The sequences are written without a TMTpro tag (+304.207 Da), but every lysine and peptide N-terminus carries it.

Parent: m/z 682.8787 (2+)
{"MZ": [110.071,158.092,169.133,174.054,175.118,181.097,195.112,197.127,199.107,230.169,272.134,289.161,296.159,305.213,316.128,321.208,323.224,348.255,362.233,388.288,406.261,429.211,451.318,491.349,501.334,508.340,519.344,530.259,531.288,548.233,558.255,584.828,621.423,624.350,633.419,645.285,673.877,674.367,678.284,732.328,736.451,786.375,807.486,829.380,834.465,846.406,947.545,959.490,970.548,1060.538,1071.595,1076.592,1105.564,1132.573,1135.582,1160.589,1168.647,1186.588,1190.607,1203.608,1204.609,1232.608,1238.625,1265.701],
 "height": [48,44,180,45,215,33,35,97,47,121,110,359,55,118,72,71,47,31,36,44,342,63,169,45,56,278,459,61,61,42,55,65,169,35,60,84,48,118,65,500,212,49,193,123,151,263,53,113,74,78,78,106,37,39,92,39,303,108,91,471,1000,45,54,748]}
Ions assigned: y1-NH3 = 158.092, y1 = 175.118, y2-NH3 = 272.134, y2 = 289.161, cleaved tag = 305.213, b1 = 406.261, internal IPW[+31.9898] = 429.211, a2 = 491.349, b2-H2O = 501.334, b2 = 519.344, y4 = 531.288, internal PW[+31.9898]LE = 558.255, prec-H2O²⁺ = 673.877, prec-NH3²⁺ = 674.367, y5-NH3 = 732.328, y6-NH3 = 829.380, b4 = 834.465, y6 = 846.406, b5 = 947.545, y7 = 959.490, b6 = 1076.592
Candidate sequences:
* TIPW[+31.9898]LENR (strong)
Modified residues: dioxidation on W4
Intensity explained: 37%
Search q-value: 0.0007

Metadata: Origin (species): Mus musculus. Experimental condition: strain: C57BL/6J; genotype: wild type; mixed in run: ages 6, 15, 24 and 30 months. Protease: trypsin. Spectrometer: Orbitrap Fusion Lumos.